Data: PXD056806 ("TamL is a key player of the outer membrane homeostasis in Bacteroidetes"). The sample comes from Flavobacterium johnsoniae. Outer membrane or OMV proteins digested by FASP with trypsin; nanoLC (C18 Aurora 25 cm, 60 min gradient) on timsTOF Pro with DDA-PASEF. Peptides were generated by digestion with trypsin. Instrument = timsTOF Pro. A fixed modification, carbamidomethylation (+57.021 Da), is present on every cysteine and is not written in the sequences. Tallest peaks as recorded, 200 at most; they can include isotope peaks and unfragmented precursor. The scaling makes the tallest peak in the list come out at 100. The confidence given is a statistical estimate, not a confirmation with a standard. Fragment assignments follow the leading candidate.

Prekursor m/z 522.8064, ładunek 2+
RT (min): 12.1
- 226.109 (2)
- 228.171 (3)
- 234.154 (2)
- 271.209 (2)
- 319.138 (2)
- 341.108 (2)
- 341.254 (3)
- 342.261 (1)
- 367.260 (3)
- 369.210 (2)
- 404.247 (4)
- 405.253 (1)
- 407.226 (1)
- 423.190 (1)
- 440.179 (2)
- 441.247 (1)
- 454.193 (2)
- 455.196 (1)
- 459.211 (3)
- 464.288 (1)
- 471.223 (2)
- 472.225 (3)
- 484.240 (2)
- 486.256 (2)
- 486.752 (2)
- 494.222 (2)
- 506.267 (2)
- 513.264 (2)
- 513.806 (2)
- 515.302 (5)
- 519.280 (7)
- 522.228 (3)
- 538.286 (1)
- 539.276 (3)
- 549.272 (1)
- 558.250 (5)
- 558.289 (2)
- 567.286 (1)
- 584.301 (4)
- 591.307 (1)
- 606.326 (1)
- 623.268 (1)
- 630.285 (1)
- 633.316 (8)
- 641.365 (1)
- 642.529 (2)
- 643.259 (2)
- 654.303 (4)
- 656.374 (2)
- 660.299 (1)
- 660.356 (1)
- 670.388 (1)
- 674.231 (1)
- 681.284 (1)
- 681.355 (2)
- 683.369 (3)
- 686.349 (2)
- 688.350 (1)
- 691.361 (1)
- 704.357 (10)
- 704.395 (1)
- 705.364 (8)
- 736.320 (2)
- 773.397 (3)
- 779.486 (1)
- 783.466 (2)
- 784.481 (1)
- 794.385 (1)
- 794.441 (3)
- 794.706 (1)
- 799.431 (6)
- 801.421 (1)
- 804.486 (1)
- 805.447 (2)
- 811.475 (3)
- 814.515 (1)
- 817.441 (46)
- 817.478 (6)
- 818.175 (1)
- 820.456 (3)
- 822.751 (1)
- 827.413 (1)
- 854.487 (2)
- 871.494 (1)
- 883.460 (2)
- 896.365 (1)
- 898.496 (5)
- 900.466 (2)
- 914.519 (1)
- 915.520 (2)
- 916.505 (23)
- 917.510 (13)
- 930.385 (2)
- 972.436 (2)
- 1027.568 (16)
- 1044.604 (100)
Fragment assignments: y4+ = 404.247, y5+ +D = 519.280, y6+ +N = 633.316, y7+ +A = 704.357, y8+ +L = 817.441, y9+ +V = 916.505, b2+ +KV = 228.171, b3+ +L = 341.254, b6+ +AND = 641.365, b8+ +GI = 811.475, b9+ +S = 898.496, y7-H2O+ = 686.349, y8-H2O+ = 799.431, b7-NH3+ = 681.355, b8-NH3+ = 794.441, b9-NH3++ = 441.247, parent-H2O++ = 513.806, parent+ = 1044.604, b3+ isotope = 342.261, y4+ isotope = 405.253, y7+ isotope = 705.364, y9+ isotope = 917.510
Interpretation: KVLANDGISK
ID confidence: 99%
Precursor mass error: +0.7 ppm; Share of listed intensity explained: 62%; Precursor neutral mass: 1043.598 Da